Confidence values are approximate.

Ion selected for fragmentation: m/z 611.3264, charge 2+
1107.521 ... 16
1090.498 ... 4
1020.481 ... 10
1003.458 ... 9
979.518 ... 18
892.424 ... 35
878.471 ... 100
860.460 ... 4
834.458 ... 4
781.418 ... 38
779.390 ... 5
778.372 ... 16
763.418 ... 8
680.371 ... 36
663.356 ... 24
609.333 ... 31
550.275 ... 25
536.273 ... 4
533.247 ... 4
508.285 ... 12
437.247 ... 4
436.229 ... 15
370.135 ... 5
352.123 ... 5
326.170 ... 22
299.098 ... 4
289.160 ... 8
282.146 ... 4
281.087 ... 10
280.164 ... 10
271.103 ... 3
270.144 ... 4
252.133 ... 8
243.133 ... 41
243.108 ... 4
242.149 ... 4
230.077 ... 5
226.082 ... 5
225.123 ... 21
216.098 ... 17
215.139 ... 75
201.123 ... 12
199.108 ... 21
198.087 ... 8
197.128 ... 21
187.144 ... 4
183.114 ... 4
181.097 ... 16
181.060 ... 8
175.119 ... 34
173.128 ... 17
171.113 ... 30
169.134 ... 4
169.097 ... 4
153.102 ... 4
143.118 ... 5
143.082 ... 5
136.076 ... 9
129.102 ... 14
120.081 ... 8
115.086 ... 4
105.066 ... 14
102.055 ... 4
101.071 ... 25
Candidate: ELTPTATAYVR
ID confidence: confident, 99%
PTMs: none | Calculated mass: 1220.6401 Da | Mass error: -1.5 ppm | Intensity explained: 56% | Stretches of unproven order: E1-L2, Y9-V10
Peak assignments:
102.055  a1
136.076  immonium Y
171.113  int. TP-CO
175.119  y1
181.097  int. TP-H2O
199.108  int. TP
215.139  a2
225.123  b2-H2O
243.133  b2
252.133  int. PTA-H2O
270.144  int. PTA
326.170  b3-H2O
437.247  y3
508.285  y4
609.333  y5
680.371  y6
781.418  y7
860.460  y8-H2O
878.471  y8
979.518  y9

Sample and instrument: This sample is of Prorocentrum donghaiense origin. The sample: material: cells (field phytoplankton); setting: coastal sea, dinoflagellate bloom area; extract: tryptic peptides, high-pH reversed-phase fraction. The digestion used trypsin. Instrument = Q Exactive HF; fragmentation = HCD.